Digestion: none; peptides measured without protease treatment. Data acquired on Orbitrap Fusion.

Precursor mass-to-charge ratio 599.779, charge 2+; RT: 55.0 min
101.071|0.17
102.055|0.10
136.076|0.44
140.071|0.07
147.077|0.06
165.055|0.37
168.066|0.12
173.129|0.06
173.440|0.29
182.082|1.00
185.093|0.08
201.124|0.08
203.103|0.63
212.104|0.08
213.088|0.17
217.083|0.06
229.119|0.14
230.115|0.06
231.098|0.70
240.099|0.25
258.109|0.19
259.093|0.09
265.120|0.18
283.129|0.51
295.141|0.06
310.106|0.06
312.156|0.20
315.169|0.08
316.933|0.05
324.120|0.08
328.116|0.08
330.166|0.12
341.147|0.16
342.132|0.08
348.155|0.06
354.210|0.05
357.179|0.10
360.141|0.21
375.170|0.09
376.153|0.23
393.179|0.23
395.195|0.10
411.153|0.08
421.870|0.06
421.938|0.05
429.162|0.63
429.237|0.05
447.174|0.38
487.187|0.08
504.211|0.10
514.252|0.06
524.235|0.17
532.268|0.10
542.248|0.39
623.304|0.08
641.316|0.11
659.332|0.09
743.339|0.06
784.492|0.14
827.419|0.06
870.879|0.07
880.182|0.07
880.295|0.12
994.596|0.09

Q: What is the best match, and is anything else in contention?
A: TEESIVEQTY
Reliability: very high

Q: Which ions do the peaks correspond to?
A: 182.082 y1+, 283.129 y2+, 231.098 b2+, 360.141 b3+, 447.174 b4+, 659.332 b6+, 265.120 y2-H2O+, 393.179 y3-H2O+, 213.088 b2-H2O+, 342.132 b3-H2O+, 429.162 b4-H2O+, 542.248 b5-H2O+, 641.316 b6-H2O+, 203.103 a2+, 173.129 int SI-CO, 201.124 int SI, 212.104 int QT-H2O, 217.083 int ES, 229.119 int VE, 230.115 int QT, 240.099 int EQ-H2O, 258.109 int EQ, 259.093 int EE, 312.156 int ESI-H2O, 330.166 int ESI, 357.179 int VEQ, 429.237 int ESIV, 101.071 Imm-Q, 102.055 Imm-E, 136.076 Imm-Y

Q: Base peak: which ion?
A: m/z 182.082, ion y1+, the last residue (Y), charge 1+.

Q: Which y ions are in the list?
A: y1 and y2.

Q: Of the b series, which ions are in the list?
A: b2, b3, b4 and b6.